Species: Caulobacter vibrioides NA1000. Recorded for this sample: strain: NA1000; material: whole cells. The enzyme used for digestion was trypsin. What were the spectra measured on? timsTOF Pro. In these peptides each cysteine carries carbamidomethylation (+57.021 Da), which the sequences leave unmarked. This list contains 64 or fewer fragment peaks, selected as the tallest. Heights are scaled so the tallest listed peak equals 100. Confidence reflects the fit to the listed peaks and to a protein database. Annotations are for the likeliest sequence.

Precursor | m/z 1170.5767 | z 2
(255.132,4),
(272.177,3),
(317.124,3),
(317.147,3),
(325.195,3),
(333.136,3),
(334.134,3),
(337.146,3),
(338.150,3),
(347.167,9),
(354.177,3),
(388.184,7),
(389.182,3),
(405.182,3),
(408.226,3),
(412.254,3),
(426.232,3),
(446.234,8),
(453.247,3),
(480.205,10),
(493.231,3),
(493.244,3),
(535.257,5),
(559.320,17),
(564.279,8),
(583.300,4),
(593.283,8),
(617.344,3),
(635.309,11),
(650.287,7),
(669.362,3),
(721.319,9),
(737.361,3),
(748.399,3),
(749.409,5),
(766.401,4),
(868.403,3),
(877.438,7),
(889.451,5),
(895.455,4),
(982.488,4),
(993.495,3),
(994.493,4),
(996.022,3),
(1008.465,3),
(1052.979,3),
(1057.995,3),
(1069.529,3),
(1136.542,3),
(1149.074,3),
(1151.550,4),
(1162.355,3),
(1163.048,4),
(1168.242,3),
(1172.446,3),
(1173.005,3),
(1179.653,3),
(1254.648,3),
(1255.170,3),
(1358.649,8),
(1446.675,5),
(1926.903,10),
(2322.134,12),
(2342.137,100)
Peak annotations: y3 +DGR (347.167), y4 +V (446.234), y5 +I (559.320), y8 +CGI (889.451), y12 (1358.649), y19^2+ (993.495), b9 (766.401), b10 +E (895.455), b11 +S (982.488), b4-H2O (337.146), b6-H2O (493.244), b7-H2O (564.279), b8-H2O (635.309), b9-H2O (748.399), b10-H2O (877.438), internal PGAVGA (453.247)
Best candidate: EPGAVGAALESPDAWCGIIVDGR (confidence 0.90)
Modifications: only the fixed ones
Calculated monoisotopic mass: 2339.1216 Da
Precursor error: +7.4 ppm
Bond coverage: 8 of 22
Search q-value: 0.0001
From protein: N-acetylglucosamine-6-phosphate deacetylase (CCNA_00452, A0A0H3C4P8)
Position in protein: 226-248